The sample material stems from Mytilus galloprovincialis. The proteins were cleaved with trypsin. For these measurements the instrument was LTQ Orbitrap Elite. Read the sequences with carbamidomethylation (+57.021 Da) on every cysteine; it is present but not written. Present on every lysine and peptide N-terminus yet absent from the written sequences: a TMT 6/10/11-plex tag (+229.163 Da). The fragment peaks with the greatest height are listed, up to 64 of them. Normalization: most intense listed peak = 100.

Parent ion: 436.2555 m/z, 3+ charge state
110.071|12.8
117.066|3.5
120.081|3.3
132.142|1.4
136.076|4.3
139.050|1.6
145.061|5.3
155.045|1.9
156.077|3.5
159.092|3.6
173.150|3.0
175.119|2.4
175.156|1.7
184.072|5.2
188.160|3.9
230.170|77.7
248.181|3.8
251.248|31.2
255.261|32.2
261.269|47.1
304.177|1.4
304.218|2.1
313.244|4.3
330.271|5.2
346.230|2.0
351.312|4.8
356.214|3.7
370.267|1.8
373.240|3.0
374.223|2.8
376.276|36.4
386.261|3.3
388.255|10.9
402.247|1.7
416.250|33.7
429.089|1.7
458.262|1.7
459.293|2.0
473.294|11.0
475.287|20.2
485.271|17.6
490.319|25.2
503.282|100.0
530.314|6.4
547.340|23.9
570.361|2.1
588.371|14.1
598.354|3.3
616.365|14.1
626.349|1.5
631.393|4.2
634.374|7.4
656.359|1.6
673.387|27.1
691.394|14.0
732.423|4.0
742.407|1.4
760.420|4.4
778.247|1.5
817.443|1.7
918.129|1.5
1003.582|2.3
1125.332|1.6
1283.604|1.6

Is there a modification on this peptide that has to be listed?
No, none.

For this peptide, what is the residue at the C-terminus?
Lysine, K.

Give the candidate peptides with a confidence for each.
WSIGSGNK
Chance of being right: 0.99
Runners-up: none

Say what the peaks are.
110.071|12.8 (unassigned)
117.066|3.5 (internal GS-CO)
120.081|3.3 (unassigned)
132.142|1.4 (unassigned)
136.076|4.3 (unassigned)
139.050|1.6 (unassigned)
145.061|5.3 (internal GS)
155.045|1.9 (unassigned)
156.077|3.5 (unassigned)
159.092|3.6 (immonium W)
173.150|3.0 (unassigned)
175.119|2.4 (unassigned)
175.156|1.7 (unassigned)
184.072|5.2 (unassigned)
188.160|3.9 (unassigned)
230.170|77.7 (intact tag)
248.181|3.8 (unassigned)
251.248|31.2 (unassigned)
255.261|32.2 (unassigned)
261.269|47.1 (unassigned)
304.177|1.4 (unassigned)
304.218|2.1 (unassigned)
313.244|4.3 (unassigned)
330.271|5.2 (unassigned)
346.230|2.0 (unassigned)
351.312|4.8 (unassigned)
356.214|3.7 (unassigned)
370.267|1.8 (unassigned)
373.240|3.0 (unassigned)
374.223|2.8 (unassigned)
376.276|36.4 (y(1))
386.261|3.3 (unassigned)
388.255|10.9 (a(1))
402.247|1.7 (unassigned)
416.250|33.7 (b(1))
429.089|1.7 (unassigned)
458.262|1.7 (unassigned)
459.293|2.0 (unassigned)
473.294|11.0 (y(2)-NH3)
475.287|20.2 (a(2))
485.271|17.6 (b(2)-H2O)
490.319|25.2 (y(2))
503.282|100.0 (b(2))
530.314|6.4 (y(3)-NH3)
547.340|23.9 (y(3))
570.361|2.1 (unassigned)
588.371|14.1 (a(3))
598.354|3.3 (b(3)-H2O)
616.365|14.1 (b(3))
626.349|1.5 (unassigned)
631.393|4.2 (unassigned)
634.374|7.4 (y(4))
656.359|1.6 (unassigned)
673.387|27.1 (b(4))
691.394|14.0 (y(5))
732.423|4.0 (a(5))
742.407|1.4 (b(5)-H2O)
760.420|4.4 (b(5))
778.247|1.5 (unassigned)
817.443|1.7 (b(6))
918.129|1.5 (unassigned)
1003.582|2.3 (unassigned)
1125.332|1.6 (unassigned)
1283.604|1.6 (unassigned)

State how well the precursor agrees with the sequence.
That is an error of 0.0 ppm, since the calculated m/z is 436.2555.

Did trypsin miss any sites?
No missed cleavages.

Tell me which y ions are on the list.
y1, y2, y3, y4 and y5.